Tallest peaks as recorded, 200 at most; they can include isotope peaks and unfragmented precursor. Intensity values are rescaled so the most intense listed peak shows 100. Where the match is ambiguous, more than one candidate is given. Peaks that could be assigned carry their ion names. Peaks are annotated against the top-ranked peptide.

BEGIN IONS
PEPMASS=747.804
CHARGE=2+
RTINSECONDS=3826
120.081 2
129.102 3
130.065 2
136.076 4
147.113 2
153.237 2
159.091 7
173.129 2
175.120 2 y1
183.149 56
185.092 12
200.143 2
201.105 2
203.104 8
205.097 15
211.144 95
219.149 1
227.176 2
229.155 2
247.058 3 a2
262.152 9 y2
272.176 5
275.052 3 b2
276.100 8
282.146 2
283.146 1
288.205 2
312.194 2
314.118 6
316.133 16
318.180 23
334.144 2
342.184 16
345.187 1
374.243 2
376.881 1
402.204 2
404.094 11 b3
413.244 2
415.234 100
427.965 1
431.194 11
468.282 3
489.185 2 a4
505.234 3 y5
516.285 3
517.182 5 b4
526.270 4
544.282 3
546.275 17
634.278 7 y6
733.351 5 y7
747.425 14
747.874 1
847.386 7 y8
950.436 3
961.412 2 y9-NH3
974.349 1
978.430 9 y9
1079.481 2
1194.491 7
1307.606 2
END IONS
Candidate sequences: {"C[+39.9949]MEIMNVEAGDSR": "40%"}

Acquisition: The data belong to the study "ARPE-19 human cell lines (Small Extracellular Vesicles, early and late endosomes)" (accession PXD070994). Biological source: Homo sapiens. Sample conditions: strain: ARPE-19; material: late endosomes; genotype: wild type. Peptides were produced with trypsin as the protease. MS used: Q Exactive HF.